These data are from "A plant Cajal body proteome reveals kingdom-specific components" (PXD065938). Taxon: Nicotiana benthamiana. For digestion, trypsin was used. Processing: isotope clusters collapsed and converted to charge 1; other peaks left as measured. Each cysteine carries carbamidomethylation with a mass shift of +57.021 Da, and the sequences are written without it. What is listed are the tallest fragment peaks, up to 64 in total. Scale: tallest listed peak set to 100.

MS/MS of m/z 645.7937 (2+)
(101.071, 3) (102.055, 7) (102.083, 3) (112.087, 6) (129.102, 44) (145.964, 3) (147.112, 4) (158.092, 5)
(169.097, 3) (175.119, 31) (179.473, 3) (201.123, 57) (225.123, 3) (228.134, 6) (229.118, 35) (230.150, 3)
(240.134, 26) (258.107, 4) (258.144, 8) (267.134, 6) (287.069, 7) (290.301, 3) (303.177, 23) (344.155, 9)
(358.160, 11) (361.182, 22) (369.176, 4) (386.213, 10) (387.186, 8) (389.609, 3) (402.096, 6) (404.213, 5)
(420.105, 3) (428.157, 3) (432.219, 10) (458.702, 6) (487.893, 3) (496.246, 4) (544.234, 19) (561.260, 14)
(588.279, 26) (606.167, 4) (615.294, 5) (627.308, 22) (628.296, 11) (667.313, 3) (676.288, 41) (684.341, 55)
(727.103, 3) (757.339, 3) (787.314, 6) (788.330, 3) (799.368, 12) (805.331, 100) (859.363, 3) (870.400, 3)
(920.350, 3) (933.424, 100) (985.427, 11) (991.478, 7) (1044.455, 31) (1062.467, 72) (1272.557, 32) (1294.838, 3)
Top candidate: DLEKEDEEQR
Confidence: near certain
Elemental formula: C51H83N15O24; Monoisotopic mass: 1289.5735 Da
Fragment annotation: immonium Q at 101.07, immonium E at 102.06, immonium R-NH3 at 112.09, y1-NH3 at 158.09, y1 at 175.12, a2 at 201.12, b2 at 229.12, internal-EK-CO at 230.15, internal-EK-H2O at 240.13, internal-EQ at 258.11, internal-EK at 258.14, y2 at 303.18, b3 at 358.16, internal-EKE-H2O at 369.18, internal-EKE at 387.19, y3 at 432.22, y7-NH3^2+ at 458.70, y4-NH3 at 544.23, y4 at 561.26, y9^2+ at 588.28, b5 at 615.29, y5 at 676.29, y6-H2O at 787.31, y6 at 805.33, b7 at 859.36, y7 at 933.42, y8-H2O at 1044.46, y8 at 1062.47